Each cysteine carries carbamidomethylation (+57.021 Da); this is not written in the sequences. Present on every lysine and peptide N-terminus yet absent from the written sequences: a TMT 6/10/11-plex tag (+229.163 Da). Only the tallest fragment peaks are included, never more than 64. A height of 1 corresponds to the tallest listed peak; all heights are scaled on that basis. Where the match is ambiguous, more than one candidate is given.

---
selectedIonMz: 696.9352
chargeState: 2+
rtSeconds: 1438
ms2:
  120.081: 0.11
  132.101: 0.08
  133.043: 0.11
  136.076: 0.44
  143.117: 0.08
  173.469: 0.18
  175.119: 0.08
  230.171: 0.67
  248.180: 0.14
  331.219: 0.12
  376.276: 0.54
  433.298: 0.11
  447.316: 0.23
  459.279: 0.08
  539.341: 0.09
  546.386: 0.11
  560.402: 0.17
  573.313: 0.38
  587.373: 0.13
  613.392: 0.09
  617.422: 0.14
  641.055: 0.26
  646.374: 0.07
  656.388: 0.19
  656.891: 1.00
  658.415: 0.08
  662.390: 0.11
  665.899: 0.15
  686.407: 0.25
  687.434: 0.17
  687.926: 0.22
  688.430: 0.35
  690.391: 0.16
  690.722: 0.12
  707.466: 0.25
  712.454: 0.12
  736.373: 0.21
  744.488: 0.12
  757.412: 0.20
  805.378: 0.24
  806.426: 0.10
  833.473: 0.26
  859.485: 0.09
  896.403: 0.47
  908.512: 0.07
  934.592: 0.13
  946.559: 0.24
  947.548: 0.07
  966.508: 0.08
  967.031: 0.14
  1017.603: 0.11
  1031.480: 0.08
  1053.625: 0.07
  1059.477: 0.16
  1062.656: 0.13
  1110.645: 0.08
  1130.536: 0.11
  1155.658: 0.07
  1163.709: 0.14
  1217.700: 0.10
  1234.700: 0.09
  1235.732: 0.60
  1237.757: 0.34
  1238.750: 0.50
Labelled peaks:
m/z 376.276: y_1
m/z 447.316: y_2
m/z 560.402: y_3
m/z 707.466: y_4
m/z 934.592: y_6
m/z 1062.656: y_7
m/z 331.219: b_1
m/z 459.279: b_2
m/z 573.313: b_3
m/z 686.407: b_4
m/z 833.473: b_5
m/z 946.559: b_6
m/z 1017.603: b_7
m/z 658.415: a_4
m/z 687.926: parent-H2O²⁺
m/z 688.430: parent-NH3²⁺
m/z 120.081: immonium F
m/z 230.171: intact tag
Sequence: TQNIFIAK, 99%
Mods: only the fixed ones; Chemical formula: C59[13C]8H111N13[15N]2O16; Precursor error: +1.2 ppm; Protein match: non-specific serine/threonine protein kinase (CHLRE_10g443300v5, Q6UPR1); Position in protein: 132-139; Neutral mass: 1391.856 Da; Residues whose order the peaks leave open: none

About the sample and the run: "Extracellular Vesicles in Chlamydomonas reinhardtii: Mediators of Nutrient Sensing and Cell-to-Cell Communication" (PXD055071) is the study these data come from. Organism(s): Chlamydomonas reinhardtii. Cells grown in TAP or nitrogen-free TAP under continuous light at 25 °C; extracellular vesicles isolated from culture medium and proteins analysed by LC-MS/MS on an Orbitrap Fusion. Sample conditions: material: extracellular vesicles from culture medium. The peptides come from proteins digested with trypsin. The measurements used Orbitrap Fusion as the mass spectrometer and HCD for fragmentation.